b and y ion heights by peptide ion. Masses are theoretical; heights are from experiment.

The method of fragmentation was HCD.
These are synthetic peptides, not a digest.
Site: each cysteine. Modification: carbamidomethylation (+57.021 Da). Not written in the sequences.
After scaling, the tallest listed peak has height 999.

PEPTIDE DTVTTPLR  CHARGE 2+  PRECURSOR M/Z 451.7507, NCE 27
175.1190 ... 76 "y1"; 217.0819 ... 292 "b2"; 288.2030 ... 21 "y2"; 316.1503 ... 18 "b3"; 343.7134 ... 20 "y6²⁺"; 385.2558 ... 208 "y3"
417.1980 ... 32 "b4"; 486.3035 ... 266 "y4"; 587.3511 ... 999 "y5"; 686.4196 ... 439 "y6"

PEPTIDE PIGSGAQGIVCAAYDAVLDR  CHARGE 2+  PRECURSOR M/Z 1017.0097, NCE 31
175.1190 ... 295 "y1"; 211.1441 ... 175 "b2"; 268.1656 ... 194 "b3"; 290.1459 ... 110 "y2"; 355.1976 ... 118 "b4"; 403.2299 ... 180 "y3"
412.2191 ... 44 "b5"; 483.2562 ... 220 "b6"; 502.2984 ... 92 "y4"; 573.3355 ... 400 "y5"; 611.3148 ... 235 "b7"; 668.3362 ... 163 "b8"
688.3624 ... 199 "y6"; 781.4203 ... 274 "b9"; 851.4258 ... 231 "y7"; 880.4887 ... 190 "b10"; 911.9412 ... 99 "y18²⁺"; 922.4629 ... 330 "y8"
993.5000 ... 328 "y9"; 1040.5193 ... 54 "b11"; 1111.5564 ... 59 "b12"; 1153.5306 ... 741 "y10"; 1182.5936 ... 50 "b13"; 1252.5990 ... 999 "y11"
1365.6831 ... 192 "y12"; 1422.7046 ... 811 "y13"; 1460.6838 ... 55 "b15"; 1550.7632 ... 313 "y14"; 1621.8003 ... 120 "y15"; 1678.8218 ... 108 "y16"
1765.8538 ... 88 "y17"; 1822.8752 ... 88 "y18"

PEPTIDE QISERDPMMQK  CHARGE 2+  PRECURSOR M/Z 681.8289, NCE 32
147.1128 ... 461 "y1"; 242.1499 ... 102 "b2"; 275.1714 ... 254 "y2"; 406.2119 ... 333 "y3"; 413.7063 ... 51 "b7²⁺"; 537.2524 ... 41 "y4"
544.7468 ... 70 "b9²⁺"; 561.2575 ... 57 "y9²⁺"; 608.7761 ... 56 "b10²⁺"; 614.3256 ... 85 "b5"; 617.7996 ... 57 "y10²⁺"; 634.3051 ... 877 "y5"
729.3526 ... 999 "b6"; 905.4332 ... 61 "y7"; 957.4459 ... 354 "b8"; 1034.4757 ... 43 "y8"; 1088.4863 ... 460 "b9"; 1121.5078 ... 473 "y9"
1216.5449 ... 174 "b10"; 1234.5918 ... 91 "y10"

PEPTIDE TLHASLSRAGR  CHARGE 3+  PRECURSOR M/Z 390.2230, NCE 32
152.0924 ... 3 "y3²⁺"; 175.1190 ... 81 "y1"; 215.1390 ... 26 "b2"; 230.1430 ... 5 "y4²⁺"; 232.1404 ... 19 "y2"; 273.6590 ... 14 "y5²⁺"
303.1775 ... 64 "y3"; 330.2010 ... 23 "y6²⁺"; 352.1979 ... 42 "b3"; 373.7170 ... 277 "y7²⁺"; 409.2356 ... 999 "y8²⁺"; 423.2350 ... 5 "b4"
477.7650 ... 624 "y9²⁺"; 510.2671 ... 7 "b5"; 534.3071 ... 35 "y10²⁺"; 546.3107 ... 15 "y5"; 659.3947 ... 10 "y6"; 746.4268 ... 40 "y7"
817.4639 ... 30 "y8"

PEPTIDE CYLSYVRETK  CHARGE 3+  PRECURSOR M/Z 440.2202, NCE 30
147.1128 ... 217 "y1"; 248.1605 ... 319 "y2"; 316.6899 ... 23 "y5²⁺"; 324.1013 ... 224 "b2"; 398.2216 ... 247 "y6²⁺"; 437.1853 ... 77 "b3"
441.7376 ... 999 "y7²⁺"; 498.2797 ... 874 "y8²⁺"; 533.3042 ... 162 "y4"; 579.8113 ... 168 "y9²⁺"; 632.3726 ... 321 "y5"; 795.4359 ... 375 "y6"
882.4680 ... 968 "y7"; 995.5520 ... 68 "y8"

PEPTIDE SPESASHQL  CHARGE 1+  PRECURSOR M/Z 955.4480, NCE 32
260.1605 ... 242 "y2"; 314.1347 ... 207 "b3"; 397.2194 ... 999 "y3"; 472.2038 ... 316 "b5"; 484.2514 ... 426 "y4"; 559.2358 ... 212 "b6"
642.3206 ... 413 "y6"; 696.2947 ... 725 "b7"; 824.3533 ... 965 "b8"

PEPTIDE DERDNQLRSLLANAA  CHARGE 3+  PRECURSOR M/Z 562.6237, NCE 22
161.0921 ... 107 "y2"; 275.1350 ... 24 "y3"; 346.1721 ... 12 "y4"; 614.3074 ... 85 "b10²⁺"; 670.8495 ... 340 "b11²⁺"; 706.3680 ... 430 "b12²⁺"
763.3895 ... 999 "b13²⁺"; 798.9081 ... 162 "b14²⁺"

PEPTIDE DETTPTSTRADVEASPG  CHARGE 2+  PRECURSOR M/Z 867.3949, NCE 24
173.0921 ... 999 "y2"; 245.0768 ... 57 "b2"; 260.1241 ... 220 "y3"; 331.1612 ... 15 "y4"; 346.1245 ... 46 "b3"; 447.1722 ... 41 "b4"
460.2038 ... 21 "y5"; 559.2722 ... 4 "y6"; 588.2624 ... 3 "b11²⁺"; 637.7966 ... 10 "b12²⁺"; 644.3124 ... 50 "y13²⁺"; 645.2726 ... 4 "b6"
694.8362 ... 12 "y14²⁺"; 702.3179 ... 48 "b13²⁺"; 732.3046 ... 5 "b7"; 737.8364 ... 74 "b14²⁺"; 745.3601 ... 8 "y15²⁺"; 781.3525 ... 121 "b15²⁺"
829.8788 ... 8 "b16²⁺"; 833.3523 ... 3 "b8"; 901.4374 ... 8 "y9"; 989.4534 ... 9 "b9"; 1002.4850 ... 11 "y10"; 1060.4906 ... 8 "b10"
1089.5171 ... 11 "y11"; 1175.5175 ... 30 "b11"; 1190.5648 ... 7 "y12"; 1274.5859 ... 55 "b12"; 1287.6176 ... 172 "y13"; 1388.6652 ... 14 "y14"
1403.6285 ... 52 "b13"; 1474.6656 ... 116 "b14"; 1489.7129 ... 5 "y15"; 1561.6976 ... 383 "b15"

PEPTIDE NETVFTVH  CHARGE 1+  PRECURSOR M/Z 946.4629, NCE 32
156.0768 ... 999 "y1"; 244.0928 ... 515 "b2"; 255.1452 ... 413 "y2"; 345.1405 ... 393 "b3"; 356.1928 ... 340 "y3"; 444.2089 ... 255 "b4"
503.2613 ... 474 "y4"; 591.2773 ... 113 "b5"; 602.3297 ... 103 "y5"; 692.3250 ... 120 "b6"; 703.3774 ... 52 "y6"